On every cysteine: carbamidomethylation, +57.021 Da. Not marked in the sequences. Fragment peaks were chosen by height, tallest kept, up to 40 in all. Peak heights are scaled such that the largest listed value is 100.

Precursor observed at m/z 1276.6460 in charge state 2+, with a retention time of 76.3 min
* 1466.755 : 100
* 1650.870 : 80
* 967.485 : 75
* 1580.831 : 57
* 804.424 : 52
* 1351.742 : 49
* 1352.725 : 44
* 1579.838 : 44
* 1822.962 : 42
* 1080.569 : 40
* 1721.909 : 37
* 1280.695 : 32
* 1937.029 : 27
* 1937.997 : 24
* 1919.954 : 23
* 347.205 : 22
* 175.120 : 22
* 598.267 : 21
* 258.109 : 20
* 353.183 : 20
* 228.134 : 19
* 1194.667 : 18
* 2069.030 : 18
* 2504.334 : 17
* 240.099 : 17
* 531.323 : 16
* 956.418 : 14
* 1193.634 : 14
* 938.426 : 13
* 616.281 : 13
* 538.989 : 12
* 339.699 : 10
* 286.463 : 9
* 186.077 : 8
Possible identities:
1. EQLNMNTAAIDASLIYGSEAITAR [near certain]
Modifications: none | Calculated mass: 2551.2588 Da | Share of listed intensity explained: 82% | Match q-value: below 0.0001 | Order not shown by the fragments: E1-Q2, L3-M5, S13-L14, G17-E19, A20-I21, T22-A23
Fragment matches:
* 1466.755 : 100 (y14)
* 1650.870 : 80 (y16)
* 967.485 : 75 (y9)
* 1580.831 : 57 (y15 iso1)
* 804.424 : 52 (y8)
* 1351.742 : 49 (y13)
* 1352.725 : 44 (?)
* 1579.838 : 44 (y15)
* 1822.962 : 42 (y18)
* 1080.569 : 40 (y10)
* 1721.909 : 37 (y17)
* 1280.695 : 32 (y12)
* 1937.029 : 27 (y19)
* 1937.997 : 24 (?)
* 1919.954 : 23 (y19-NH3)
* 347.205 : 22 (y3)
* 175.120 : 22 (y1)
* 598.267 : 21 (b5-H2O)
* 258.109 : 20 (b2)
* 353.183 : 20 (b3-H2O)
* 228.134 : 19 (internal LN)
* 1194.667 : 18 (?)
* 2069.030 : 18 (?)
* 2504.334 : 17 (?)
* 240.099 : 17 (b2-H2O)
* 531.323 : 16 (y5)
* 956.418 : 14 (b9-NH3)
* 1193.634 : 14 (?)
* 938.426 : 13 (?)
* 616.281 : 13 (b5)
* 538.989 : 12 (?)
* 339.699 : 10 (?)
* 286.463 : 9 (?)
* 186.077 : 8 (?)

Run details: Cleaved with trypsin. Precursors were fragmented using HCD.